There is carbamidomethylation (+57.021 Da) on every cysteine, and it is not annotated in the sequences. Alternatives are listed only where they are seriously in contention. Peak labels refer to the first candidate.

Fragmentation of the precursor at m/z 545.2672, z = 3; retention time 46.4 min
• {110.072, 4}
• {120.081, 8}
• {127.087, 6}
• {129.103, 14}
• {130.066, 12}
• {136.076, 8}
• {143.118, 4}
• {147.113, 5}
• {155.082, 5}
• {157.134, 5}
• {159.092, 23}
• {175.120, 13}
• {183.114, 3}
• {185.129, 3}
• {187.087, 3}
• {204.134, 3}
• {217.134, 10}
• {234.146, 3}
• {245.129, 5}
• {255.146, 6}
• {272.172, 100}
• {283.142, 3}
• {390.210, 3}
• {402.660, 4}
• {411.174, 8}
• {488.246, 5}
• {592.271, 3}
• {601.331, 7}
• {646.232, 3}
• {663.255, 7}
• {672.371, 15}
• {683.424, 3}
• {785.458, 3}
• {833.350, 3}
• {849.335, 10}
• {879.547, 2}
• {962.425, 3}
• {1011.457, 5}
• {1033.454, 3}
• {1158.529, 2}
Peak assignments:
136.076 Imm-Y
157.134 internal LA-28
159.092 Imm-W
175.120 y1
185.129 internal LA
255.146 y2-17
272.172 y2
488.246 y4
601.331 y5
646.232 b5-17
663.255 b5
672.371 y6
785.458 y7
849.335 b6
962.425 b7
1033.454 b8
Putative IDs:
#1 KYD(-h2o)NCWLALTDPR [probable, 85%]
Chemical formula: C73H108N20O21S | Monoisotopic mass: 1632.7719 Da | Precursor mass error: +4.8 ppm | Cleavages seen: 7 of 12 | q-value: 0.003 | Protein: Phosphoenolpyruvate carboxykinase, cytosolic [GTP] (PCK1, P35558) | Position in protein: 71-83 | Species: Homo sapiens | Neutral mass: 1632.780 Da | Order not fixed by the main ion series: K1-C5, T10-D11

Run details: Sample species: Homo sapiens. The protease here was trypsin. Instrument used: Q Exactive. Fragmentation used: HCD.